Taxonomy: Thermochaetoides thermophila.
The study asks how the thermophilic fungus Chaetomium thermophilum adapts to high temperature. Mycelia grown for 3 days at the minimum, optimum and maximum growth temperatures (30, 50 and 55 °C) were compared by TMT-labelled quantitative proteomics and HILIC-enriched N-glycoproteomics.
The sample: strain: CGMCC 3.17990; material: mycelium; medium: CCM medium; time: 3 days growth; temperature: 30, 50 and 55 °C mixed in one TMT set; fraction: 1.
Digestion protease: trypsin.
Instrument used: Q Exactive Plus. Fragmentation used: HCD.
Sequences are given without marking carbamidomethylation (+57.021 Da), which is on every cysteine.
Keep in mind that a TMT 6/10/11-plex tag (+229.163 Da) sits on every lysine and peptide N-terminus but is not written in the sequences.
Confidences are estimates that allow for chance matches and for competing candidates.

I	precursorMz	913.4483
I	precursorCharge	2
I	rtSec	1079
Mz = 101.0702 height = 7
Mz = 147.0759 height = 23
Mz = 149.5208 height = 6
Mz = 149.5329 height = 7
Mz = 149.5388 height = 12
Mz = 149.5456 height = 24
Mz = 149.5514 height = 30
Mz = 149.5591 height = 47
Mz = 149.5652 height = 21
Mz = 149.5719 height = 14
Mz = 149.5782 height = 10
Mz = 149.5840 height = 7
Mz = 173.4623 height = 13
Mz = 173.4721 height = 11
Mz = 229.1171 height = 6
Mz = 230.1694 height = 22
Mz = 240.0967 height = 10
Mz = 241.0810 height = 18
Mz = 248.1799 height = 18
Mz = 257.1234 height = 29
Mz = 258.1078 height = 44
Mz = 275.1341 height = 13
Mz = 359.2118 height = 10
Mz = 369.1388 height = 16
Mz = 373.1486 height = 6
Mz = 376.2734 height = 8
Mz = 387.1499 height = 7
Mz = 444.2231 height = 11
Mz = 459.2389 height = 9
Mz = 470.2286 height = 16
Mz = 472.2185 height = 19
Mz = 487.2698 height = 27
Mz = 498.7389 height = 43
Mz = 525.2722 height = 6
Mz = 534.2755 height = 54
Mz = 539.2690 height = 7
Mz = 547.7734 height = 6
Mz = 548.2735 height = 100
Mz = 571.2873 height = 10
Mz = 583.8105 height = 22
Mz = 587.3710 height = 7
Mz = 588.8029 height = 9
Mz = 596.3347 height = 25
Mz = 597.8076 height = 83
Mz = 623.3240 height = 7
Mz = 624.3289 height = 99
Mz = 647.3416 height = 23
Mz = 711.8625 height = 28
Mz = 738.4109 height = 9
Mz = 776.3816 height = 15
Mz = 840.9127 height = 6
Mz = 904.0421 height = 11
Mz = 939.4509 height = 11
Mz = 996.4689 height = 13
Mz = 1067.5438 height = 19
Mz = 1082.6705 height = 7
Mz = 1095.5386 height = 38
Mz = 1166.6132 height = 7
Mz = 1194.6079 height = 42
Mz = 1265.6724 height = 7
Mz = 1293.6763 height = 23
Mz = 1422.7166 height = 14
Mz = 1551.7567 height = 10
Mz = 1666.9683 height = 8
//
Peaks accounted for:
ion	m/z
immonium Q	101.0702
y1+	147.0759
int VE	229.1171
intact tag	230.1694
y2-H2O+	257.1234
y2-NH3+	258.1078
y2+	275.1341
b1+	359.2118
int PW(diox)G	373.1486
y3-NH3+	387.1499
int PW(diox)GV	472.2185
b2+	487.2698
b6++	498.7389
b7-H2O++	539.2690
b7++	548.2735
int PW(diox)GVV	571.2873
b8-H2O++	588.8029
a3+	596.3347
b8++	597.8076
b3+	624.3289
b9++	647.3416
b10++	711.8625
b11++	776.3816
b5+	939.4509
b6+	996.4689
a7+	1067.5438
b7+	1095.5386
a8+	1166.6132
b8+	1194.6079
a9+	1265.6724
b9+	1293.6763
b10+	1422.7166
b11+	1551.7567
Best match: EQHPW(diox)GVVVEEQQ - 0.90
Modified residues: dioxidation on W5; Precursor error: -1.4 ppm; Matched intensity: 65%; Residues the ladder does not order: P4-W5